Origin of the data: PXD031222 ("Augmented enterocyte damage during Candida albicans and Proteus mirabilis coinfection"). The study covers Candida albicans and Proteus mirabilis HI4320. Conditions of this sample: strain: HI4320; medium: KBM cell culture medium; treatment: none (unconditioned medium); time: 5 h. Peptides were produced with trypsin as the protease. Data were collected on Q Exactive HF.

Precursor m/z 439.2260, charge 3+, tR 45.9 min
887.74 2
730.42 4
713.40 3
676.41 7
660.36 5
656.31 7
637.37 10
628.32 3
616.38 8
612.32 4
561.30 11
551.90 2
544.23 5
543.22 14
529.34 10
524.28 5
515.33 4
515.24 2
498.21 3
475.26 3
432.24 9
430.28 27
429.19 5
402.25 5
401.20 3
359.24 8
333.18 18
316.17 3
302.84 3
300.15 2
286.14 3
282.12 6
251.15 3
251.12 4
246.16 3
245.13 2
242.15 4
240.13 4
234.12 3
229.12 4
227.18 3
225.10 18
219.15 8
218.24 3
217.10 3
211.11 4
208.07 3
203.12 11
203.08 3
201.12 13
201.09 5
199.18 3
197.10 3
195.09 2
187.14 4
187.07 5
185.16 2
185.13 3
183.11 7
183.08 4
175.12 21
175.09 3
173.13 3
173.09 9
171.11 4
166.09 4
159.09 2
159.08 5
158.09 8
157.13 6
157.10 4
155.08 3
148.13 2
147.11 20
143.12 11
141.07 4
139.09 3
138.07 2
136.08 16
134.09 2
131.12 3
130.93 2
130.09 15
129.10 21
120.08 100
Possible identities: {"SHGFNIVEVGEK": "almost certain"}
PTMs: none
Bond coverage: 8 of 11
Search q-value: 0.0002
Protein: Ketol-acid reductoisomerase (NADP(+)) (ilvC, B4F1U6)
Protein's organism: Proteus mirabilis
Neutral mass: 1314.656 Da
Cleavage: one end was not made by the enzyme
Stretches of unproven order: S1-H2, N5-I6, G10-E11
Identified fragments: 147.11 [y1]; 333.18 [y3]; 432.24 [y4]; 561.30 [y5]; 660.36 [y6]; 225.10 [b2]; 282.12 [b3]; 429.19 [b4]; 656.31 [b6]; 129.10 [y1-H2O]; 130.09 [y1-NH3]; 197.10 [a2]; 628.32 [a6]; 286.14 [EVG internal]; 120.08 [Imm-F]